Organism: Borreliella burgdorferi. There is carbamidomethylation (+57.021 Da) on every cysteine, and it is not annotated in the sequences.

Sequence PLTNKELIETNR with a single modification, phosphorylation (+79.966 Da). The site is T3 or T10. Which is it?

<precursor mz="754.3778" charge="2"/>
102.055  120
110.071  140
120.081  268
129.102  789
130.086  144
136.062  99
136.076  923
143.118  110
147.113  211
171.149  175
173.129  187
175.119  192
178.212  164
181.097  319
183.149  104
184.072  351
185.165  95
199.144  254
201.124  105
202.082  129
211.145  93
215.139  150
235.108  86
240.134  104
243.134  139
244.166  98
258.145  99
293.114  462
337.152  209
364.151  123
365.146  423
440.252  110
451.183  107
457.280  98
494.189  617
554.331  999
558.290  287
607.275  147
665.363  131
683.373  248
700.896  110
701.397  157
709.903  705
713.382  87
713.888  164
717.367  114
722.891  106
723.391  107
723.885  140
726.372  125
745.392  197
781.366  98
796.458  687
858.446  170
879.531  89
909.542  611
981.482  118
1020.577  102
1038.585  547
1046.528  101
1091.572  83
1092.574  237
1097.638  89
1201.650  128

The site is T10, and the peptide is written PLTNKELIET[Phospho]NR. A modification at T10 accounts for b5 at 554.331, b7 at 796.458 and b8 at 909.542, whereas one at T3 does not.

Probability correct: 0.90
Could also be: PLT[Phospho]NKELIETNR (0.10)
Explained peaks (first sequence): {"immonium E": 102.055, "y1": 175.119, "a2": 183.149, "b2": 211.145, "LTNK internal": 457.280, "b5": 554.331, "b6-H2O": 665.363, "b6": 683.373, "b7": 796.458, "b8": 909.542, "b9-H2O": 1020.577, "b9": 1038.585}